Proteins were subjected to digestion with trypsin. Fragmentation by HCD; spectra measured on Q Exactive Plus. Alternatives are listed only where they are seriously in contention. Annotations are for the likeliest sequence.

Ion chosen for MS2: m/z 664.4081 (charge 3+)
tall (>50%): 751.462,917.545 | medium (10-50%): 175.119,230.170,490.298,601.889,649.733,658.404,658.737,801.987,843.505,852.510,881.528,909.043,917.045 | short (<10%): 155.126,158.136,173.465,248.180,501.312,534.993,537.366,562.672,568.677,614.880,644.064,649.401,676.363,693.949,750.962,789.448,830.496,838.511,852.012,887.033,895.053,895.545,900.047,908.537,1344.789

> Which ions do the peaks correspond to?
175.119 -> y1 +R, 490.298 -> y4 +TTL, 676.363 -> y6 +AD, 789.448 -> y7 +L, 537.366 -> b3++ +(+229.16)-K(+229.16)K(+229.16)E, 601.889 -> b4++ +E, 693.949 -> b6++ +LA, 751.462 -> b7++ +D, 801.987 -> b8++ +T, 852.510 -> b9++ +T, 909.043 -> b10++ +L, 843.505 -> b9-H2O++, 900.047 -> b10-H2O++, 658.404 -> precursor-H2O+++, 658.737 -> precursor-NH3+++, 230.170 -> whole tag

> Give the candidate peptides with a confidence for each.
(+229.16)-K(+229.16)K(+229.16)EELADTTLR, 0.99

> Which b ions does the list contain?
b3, b4, b6, b7, b8, b9 and b10.

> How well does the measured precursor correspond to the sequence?
The theoretical value, m/z 664.4083, yields a relative error of -0.3 ppm.